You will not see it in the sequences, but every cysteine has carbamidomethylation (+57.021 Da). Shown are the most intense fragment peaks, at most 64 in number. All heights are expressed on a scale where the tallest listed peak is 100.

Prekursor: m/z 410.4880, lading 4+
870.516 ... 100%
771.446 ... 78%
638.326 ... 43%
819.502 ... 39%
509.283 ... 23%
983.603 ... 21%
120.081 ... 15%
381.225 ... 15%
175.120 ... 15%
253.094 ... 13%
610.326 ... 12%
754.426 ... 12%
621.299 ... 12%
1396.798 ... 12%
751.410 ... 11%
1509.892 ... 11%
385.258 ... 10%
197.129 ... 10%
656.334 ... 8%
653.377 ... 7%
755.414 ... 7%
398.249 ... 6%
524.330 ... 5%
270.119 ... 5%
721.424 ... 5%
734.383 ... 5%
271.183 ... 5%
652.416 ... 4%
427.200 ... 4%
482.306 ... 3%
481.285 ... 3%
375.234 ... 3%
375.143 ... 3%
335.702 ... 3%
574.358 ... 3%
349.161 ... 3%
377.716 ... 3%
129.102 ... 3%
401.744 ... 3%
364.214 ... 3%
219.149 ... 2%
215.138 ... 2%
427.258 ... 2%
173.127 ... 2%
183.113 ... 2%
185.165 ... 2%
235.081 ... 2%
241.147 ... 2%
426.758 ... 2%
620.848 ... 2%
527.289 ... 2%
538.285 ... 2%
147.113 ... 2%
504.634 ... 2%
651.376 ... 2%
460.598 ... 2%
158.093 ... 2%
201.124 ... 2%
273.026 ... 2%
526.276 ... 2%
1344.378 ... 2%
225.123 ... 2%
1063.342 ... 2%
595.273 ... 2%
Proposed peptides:
- ELRQELVTERPLR | 99%
Modified residues: none
Chemical formula: C70H123N23O22
Share of listed intensity explained: 69%
Bond coverage: 11 of 12
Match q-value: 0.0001
Neutral mass: 1637.923 Da
Order not fixed by the main ion series: P11-L12
Matched peaks: 158.093 y1-NH3, 173.127 internal VT-CO, 175.120 y1, 183.113 internal VT-H2O, 201.124 internal VT, 215.138 a2, 225.123 b2-H2O, 271.183 y4²⁺, 335.702 y5²⁺, 377.716 y6-NH3²⁺, 381.225 b3-H2O, 385.258 y3, 398.249 internal LRQ, 426.758 y7-H2O²⁺, 427.258 y7-H2O²⁺ M+1, 509.283 b4-H2O, 524.330 y4-NH3, 527.289 b4, 620.848 y10²⁺, 638.326 b5-H2O, 653.377 y5-NH3, 656.334 b5, 751.410 b6-H2O, 754.426 y6-NH3, 771.446 y6, 870.516 y7, 983.603 y8, 1396.798 y11, 1509.892 y12

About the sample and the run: The study covers Spodoptera frugiperda and Trichoplusia ni. Sample details: strain: High Five; material: cells; extract: tryptic peptides, high pH reversed-phase prefractionated; method: MaxQuant Andromeda peak list, HCD FTMS. Digestion protease: trypsin. Peaks come from MaxQuant's processed lists, in which most multiply charged fragments are given as 1+.